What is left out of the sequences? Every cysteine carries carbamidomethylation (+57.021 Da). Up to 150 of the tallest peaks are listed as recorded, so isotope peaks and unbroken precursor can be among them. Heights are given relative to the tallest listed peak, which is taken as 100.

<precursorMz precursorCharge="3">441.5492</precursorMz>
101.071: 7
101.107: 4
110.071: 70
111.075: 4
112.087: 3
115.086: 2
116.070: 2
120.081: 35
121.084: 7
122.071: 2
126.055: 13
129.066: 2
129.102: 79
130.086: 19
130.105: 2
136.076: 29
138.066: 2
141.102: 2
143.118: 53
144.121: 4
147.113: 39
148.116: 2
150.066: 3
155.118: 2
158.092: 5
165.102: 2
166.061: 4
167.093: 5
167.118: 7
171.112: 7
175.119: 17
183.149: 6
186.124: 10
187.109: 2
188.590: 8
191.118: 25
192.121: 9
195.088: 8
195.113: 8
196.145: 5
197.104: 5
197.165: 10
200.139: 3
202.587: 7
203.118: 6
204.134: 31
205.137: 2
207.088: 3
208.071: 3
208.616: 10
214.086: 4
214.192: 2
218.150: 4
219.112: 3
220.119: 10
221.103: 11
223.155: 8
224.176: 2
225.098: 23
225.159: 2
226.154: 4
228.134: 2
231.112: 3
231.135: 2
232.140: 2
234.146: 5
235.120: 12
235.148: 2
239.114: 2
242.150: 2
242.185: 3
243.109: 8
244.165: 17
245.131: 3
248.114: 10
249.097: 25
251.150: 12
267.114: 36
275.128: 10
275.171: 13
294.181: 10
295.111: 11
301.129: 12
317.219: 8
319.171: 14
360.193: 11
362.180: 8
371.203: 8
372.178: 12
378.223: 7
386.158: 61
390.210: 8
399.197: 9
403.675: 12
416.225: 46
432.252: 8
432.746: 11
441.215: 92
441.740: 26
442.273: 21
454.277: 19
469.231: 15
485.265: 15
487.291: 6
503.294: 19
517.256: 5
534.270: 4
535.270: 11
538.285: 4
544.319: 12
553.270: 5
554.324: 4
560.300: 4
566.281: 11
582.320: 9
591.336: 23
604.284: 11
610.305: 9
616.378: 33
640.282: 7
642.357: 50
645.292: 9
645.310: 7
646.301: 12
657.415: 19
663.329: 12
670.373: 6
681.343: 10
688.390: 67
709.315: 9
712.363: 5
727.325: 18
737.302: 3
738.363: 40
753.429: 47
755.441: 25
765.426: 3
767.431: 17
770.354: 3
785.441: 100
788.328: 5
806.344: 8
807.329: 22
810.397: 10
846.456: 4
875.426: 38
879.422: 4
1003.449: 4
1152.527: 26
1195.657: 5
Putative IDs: {"GLGGYHGAGHPSGR": "very high"}
Modified residues: none; Molecular formula: C56H83N21O17; Precursor error: -1.4 ppm; Explained intensity: 21%; Bonds covered: 11 of 13; Observed mass: 1321.626 Da; Stretches of unproven order: G1-L2, G4-Y5
Peak labels:
- 110.07: imm(H)
- 143.12: a2
- 416.23: y4
- 738.36: y8
- 875.43: y9
- 136.08: imm(Y)
- 1152.53: y12
- 175.12: y1
- 319.17: y3
- 663.33: y7-H2O
- 535.27: y5-H2O
- 681.34: y7
- 208.62: y4 2+
- 610.31: y6
- 399.20: y4-NH3
- 171.11: b2
- 158.09: y1-NH3
- 111.08: imm(H) 13C
- 144.12: a2 13C
- 770.35: b9
- 200.14: a3
- 112.09: imm(R-NH3)
- 232.14: y2
- 228.13: b3

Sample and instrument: Sample details: material: cells. Protease used: trypsin. Instrument of acquisition: Orbitrap Fusion Lumos.